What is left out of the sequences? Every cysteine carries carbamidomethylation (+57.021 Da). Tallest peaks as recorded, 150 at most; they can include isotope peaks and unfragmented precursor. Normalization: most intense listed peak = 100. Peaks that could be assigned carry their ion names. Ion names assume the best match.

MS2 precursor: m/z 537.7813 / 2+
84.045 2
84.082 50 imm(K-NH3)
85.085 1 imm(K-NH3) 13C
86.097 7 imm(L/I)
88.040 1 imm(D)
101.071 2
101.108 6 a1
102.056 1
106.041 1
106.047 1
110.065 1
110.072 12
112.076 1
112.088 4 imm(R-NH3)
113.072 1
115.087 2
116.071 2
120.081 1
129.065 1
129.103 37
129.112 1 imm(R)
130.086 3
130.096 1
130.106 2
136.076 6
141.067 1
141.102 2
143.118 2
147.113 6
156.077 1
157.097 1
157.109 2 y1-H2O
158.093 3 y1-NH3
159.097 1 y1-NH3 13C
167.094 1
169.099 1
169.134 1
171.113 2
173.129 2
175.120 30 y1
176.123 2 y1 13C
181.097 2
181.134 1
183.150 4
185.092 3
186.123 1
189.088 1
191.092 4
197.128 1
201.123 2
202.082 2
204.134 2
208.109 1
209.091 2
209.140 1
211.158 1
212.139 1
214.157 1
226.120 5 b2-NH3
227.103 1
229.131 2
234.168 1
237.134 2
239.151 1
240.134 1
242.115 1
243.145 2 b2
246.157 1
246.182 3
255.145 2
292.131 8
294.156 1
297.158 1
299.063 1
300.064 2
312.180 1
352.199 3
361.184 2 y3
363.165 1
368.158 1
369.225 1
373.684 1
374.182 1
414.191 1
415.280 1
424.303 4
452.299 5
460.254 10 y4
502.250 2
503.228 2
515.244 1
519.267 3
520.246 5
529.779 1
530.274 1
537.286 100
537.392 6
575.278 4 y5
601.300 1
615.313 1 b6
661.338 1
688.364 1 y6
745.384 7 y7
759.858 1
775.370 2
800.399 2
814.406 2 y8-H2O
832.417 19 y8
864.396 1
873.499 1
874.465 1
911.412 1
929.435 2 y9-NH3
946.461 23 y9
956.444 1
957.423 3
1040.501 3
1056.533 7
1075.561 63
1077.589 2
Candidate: KNSGLDVADR (prob. 0.99)
Elemental formula: C43H75N15O17
Calculated mass: 1073.5465 Da
Explained intensity: 33%
Cleavages seen: 8 of 9
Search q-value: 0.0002
Species: Streptomyces rimosus
Residues the ladder does not order: A8-D9

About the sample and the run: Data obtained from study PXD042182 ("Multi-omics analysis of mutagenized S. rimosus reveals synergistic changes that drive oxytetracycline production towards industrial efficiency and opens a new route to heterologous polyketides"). Sample organism: Streptomyces rimosus subsp. rimosus. Experimental condition: material: cells. Cleaved with trypsin. Measurements were performed with Q Exactive HF as the instrument. The peak lists were processed by MaxQuant, which moves fragments of known charge to their 1+ m/z.